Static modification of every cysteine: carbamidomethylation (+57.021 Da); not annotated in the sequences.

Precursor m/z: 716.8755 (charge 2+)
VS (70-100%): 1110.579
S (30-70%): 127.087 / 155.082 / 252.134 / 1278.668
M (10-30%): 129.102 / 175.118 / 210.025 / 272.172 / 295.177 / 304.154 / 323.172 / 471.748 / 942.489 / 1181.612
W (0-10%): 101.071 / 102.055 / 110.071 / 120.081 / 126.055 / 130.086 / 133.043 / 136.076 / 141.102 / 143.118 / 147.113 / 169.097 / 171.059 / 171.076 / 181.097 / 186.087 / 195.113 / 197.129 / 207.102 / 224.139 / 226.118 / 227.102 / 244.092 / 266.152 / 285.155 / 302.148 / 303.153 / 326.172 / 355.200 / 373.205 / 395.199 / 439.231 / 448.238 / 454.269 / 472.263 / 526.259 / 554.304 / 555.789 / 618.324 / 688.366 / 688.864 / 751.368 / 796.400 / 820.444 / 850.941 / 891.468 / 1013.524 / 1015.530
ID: GPPAPAPEVEELAR
P(correct): 99%
Other candidates: none found
Modified residues: none
Elemental formula: C63H101N17O21
Precursor error: +0.5 ppm
Intensity explained: 72%
Taxon: Homo sapiens
Order taken from the database: P7-A13
Ions assigned:
* 102.055 = imm(E)
* 127.087 = a2
* 141.102 = int PA-28
* 155.082 = b2
* 169.097 = int PA
* 175.118 = y1
* 195.113 = int PP
* 224.139 = a3
* 227.102 = int PE
* 252.134 = b3
* 266.152 = int PPA
* 295.177 = a4
* 323.172 = b4
* 326.172 = int PEV
* 471.748 = y8^2+
* 555.789 = y10^2+
* 688.366 = y13^2+
* 688.864 = y13^2+ M+1
* 942.489 = y8
* 1013.524 = y9
* 1110.579 = y10
* 1181.612 = y11
* 1278.668 = y12

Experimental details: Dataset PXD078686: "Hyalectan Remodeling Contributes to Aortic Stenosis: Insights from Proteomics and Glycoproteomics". The biological source of the sample is Homo sapiens. Experimental condition: material: aortic valve leaflet; extract: 4 M guanidine hydrochloride extract (core matrisome), deglycosylated. Digestion protease: trypsin. Spectra were recorded on Q Exactive HF using HCD fragmentation.